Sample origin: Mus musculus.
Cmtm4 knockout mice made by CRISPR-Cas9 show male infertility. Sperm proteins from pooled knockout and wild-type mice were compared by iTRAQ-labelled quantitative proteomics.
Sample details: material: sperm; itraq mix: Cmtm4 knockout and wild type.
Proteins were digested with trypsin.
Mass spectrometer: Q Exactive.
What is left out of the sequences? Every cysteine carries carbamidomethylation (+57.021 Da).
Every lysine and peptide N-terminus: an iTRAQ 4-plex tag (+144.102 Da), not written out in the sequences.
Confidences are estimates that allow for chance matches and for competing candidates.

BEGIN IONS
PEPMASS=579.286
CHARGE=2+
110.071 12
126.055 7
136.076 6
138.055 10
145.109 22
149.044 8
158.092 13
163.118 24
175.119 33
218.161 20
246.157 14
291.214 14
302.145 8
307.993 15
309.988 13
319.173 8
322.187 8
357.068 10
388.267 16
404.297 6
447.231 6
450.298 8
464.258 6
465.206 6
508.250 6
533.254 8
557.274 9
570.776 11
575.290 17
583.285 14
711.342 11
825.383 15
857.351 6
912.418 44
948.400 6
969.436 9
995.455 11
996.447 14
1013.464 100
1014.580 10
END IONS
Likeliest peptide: TSNQTYGSR 0.99
Molecular formula: C44[13C]3H76N15[15N]O18 | Matched intensity: 42% | Bonds covered: 6 of 8 | Protein match: Piercer of microtubule wall 1 protein (Pierce1, Q5BN45) | Position in protein: 89-97 | Taxon: Mus musculus | Order not fixed by the main ion series: T5-Y6, G7-S8
Matched peaks: 136.08: Imm-Y; 145.11: whole tag; 158.09: y1-NH3; 175.12: y1; 218.16: a1; 246.16: b1; 302.15: y3-NH3; 319.17: y3; 447.23: b3; 465.21: y4-NH3; 570.78: parent-NH3++; 575.29: b4; 583.29: y5; 711.34: y6; 825.38: y7; 912.42: y8